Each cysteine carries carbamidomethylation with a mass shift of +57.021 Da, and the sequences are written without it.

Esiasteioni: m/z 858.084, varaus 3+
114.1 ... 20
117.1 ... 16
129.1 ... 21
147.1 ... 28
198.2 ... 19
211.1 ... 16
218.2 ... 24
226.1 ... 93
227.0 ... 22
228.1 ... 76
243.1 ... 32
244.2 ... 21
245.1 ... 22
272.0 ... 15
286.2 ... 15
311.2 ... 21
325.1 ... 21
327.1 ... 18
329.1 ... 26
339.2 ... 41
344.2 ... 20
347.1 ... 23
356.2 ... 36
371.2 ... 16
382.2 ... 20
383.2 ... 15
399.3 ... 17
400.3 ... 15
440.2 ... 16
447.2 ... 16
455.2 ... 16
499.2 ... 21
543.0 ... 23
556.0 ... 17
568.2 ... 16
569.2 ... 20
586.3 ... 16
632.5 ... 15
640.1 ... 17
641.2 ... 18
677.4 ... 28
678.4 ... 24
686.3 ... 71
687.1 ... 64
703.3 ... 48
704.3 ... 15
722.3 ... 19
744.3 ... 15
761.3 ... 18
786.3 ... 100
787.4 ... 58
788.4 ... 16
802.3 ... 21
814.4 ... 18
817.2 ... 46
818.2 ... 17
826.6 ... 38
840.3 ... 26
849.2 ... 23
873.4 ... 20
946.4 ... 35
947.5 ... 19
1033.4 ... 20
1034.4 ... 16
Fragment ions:
y1: 147.1
y2: 218.2
y3: 347.1
y7: 786.3
y8: 946.4
y9: 1033.4
y12++: 686.3
y13++: 722.3
b2: 228.1
b3: 329.1
b5: 499.2
y1-H2O: 129.1
b3-H2O: 311.2
b4-H2O: 382.2
y8 13C: 947.5
y9 13C: 1034.4
Proposed peptide: VQTAVCKDVEAPQISCPNDIEAK - 99%
Modified residues: only the fixed ones
Intensity explained: 31%
Bonds covered: 11 of 22
Protein match: Sushi, von Willebrand factor type A, EGF and pentraxin domain-containing protein 1 (Svep1, A2AVA0)
Position in protein: 554-576
Precursor neutral mass: 2571.230 Da
Order not shown by the fragments: V1-Q2, A4-V5, C6-E10, P12-I14, P17-I20

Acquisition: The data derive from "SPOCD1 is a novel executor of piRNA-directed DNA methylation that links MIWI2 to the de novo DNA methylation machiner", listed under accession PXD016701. The sample originates from Mus musculus. Sample conditions: material: foetal testis; time: embryonic day 16.5; genotype: wild type; treatment: benzonase; extract: anti-HA immunoprecipitation. Proteins were cut into peptides with trypsin. Mass spectrometer Orbitrap Fusion Lumos, fragmentation HCD. The fragment scans are low resolution (about ±0.5 m/z).